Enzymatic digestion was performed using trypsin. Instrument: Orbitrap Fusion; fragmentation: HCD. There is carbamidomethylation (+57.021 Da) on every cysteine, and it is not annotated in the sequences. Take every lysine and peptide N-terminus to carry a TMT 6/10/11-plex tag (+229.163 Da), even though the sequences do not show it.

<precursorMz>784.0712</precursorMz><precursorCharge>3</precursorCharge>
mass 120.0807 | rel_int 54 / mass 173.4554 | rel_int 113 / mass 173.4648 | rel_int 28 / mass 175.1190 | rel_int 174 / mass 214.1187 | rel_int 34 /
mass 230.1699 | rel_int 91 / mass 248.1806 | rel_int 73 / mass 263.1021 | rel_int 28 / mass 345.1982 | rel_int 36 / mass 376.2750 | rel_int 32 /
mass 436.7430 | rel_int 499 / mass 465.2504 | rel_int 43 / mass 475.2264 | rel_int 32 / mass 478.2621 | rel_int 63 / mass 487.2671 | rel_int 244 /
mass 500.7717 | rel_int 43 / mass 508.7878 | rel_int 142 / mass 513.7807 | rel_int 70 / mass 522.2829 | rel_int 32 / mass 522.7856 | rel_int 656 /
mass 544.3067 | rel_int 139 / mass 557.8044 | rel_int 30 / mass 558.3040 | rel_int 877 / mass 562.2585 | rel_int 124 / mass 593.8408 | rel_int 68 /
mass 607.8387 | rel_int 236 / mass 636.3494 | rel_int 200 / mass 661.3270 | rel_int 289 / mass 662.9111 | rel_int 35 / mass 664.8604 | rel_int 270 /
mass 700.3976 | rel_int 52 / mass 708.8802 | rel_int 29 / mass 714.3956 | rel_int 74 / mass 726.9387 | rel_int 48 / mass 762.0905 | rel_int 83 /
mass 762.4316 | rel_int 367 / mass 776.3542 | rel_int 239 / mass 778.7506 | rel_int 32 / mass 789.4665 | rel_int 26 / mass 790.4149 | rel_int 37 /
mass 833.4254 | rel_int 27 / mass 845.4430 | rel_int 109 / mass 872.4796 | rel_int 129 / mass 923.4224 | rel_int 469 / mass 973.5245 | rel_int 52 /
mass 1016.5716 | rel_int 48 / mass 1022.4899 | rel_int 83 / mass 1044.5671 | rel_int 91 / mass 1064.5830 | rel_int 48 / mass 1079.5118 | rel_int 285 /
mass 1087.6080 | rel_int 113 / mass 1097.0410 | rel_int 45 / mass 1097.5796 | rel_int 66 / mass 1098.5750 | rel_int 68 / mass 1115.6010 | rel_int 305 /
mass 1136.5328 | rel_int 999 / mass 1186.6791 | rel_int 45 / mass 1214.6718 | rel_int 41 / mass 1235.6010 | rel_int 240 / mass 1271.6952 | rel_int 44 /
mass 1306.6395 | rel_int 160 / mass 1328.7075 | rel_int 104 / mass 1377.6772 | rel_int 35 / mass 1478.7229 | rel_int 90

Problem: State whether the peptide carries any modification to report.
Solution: Negative.

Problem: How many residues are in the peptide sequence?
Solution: 22 amino acid residues.

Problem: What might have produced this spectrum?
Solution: RGTGGVDTAAVGGVFDVSNADR
Match confidence: secure, 99%
Competing matches: none in contention

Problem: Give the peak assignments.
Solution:
| m/z | ion |
|---|---|
| 120.0807 | F immonium |
| 175.1190 | y1 |
| 214.1187 | internal GGV |
| 230.1699 | intact tag |
| 263.1021 | internal FD |
| 436.7430 | b7²⁺ |
| 475.2264 | y4 |
| 478.2621 | b8-H2O²⁺ |
| 487.2671 | b8²⁺ |
| 513.7807 | b9-H2O²⁺ |
| 522.7856 | b9²⁺ |
| 558.3040 | b10²⁺ |
| 562.2585 | y5 |
| 607.8387 | b11²⁺ |
| 636.3494 | b12²⁺ |
| 661.3270 | y6 |
| 664.8604 | b13²⁺ |
| 714.3956 | b14²⁺ |
| 776.3542 | y7 |
| 845.4430 | b16²⁺ |
| 872.4796 | b7 |
| 923.4224 | y8 |
| 973.5245 | b8 |
| 1016.5716 | a9 |
| 1022.4899 | y9 |
| 1044.5671 | b9 |
| 1079.5118 | y10 |
| 1087.6080 | a10 |
| 1098.5750 | b10-NH3 |
| 1115.6010 | b10 |
| 1136.5328 | y11 |
| 1186.6791 | a11 |
| 1214.6718 | b11 |
| 1235.6010 | y12 |
| 1271.6952 | b12 |
| 1306.6395 | y13 |
| 1328.7075 | b13 |
| 1377.6772 | y14 |
| 1478.7229 | y15 |

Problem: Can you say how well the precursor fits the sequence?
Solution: The expected m/z is 784.0698, making the error +1.8 ppm.

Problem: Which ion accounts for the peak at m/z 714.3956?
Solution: m/z 714.3956 is due to b14²⁺, that is, the first 14 residues (RGTGGVDTAAVGGV), charge 2+.

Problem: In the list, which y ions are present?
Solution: y1, y4, y5, y6, y7, y8, y9, y10, y11, y12, y13, y14 and y15.